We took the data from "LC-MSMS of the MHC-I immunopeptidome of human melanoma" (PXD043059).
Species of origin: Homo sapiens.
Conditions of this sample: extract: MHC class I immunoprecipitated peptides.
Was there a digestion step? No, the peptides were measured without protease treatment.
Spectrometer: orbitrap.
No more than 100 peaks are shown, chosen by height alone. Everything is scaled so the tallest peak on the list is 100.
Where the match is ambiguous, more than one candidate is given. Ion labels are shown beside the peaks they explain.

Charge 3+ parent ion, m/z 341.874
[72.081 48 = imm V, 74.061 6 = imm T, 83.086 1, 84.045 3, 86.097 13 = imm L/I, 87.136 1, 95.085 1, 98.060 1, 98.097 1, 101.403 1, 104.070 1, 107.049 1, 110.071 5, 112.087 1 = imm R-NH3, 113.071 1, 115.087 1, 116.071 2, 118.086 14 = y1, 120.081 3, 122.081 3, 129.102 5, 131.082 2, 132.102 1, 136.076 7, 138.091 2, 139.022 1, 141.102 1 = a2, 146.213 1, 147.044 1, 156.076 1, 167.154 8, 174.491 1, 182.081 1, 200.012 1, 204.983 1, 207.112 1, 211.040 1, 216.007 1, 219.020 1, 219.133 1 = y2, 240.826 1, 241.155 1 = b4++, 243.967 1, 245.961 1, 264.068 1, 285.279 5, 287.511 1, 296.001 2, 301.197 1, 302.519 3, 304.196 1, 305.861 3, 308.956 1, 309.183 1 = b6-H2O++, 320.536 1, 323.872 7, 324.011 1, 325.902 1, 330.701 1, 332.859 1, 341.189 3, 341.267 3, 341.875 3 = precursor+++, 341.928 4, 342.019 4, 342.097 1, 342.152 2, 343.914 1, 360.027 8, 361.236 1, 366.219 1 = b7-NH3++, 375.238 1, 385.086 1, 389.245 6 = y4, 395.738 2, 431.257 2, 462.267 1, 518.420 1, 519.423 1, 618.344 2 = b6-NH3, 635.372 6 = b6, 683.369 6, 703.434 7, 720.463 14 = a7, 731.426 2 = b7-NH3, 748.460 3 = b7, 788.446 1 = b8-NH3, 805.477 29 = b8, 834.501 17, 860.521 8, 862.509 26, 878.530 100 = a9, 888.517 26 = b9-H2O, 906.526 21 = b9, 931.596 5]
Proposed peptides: {"APRRPGIGTV": "98%"}
Calculated mass: 1022.5985 Da; Matched intensity: 61%; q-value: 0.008; Protein match: Protein argonaute-1 (AGO1, Q9UL18); Species: Homo sapiens; Residues whose order the peaks leave open: A1-R4, P5-G6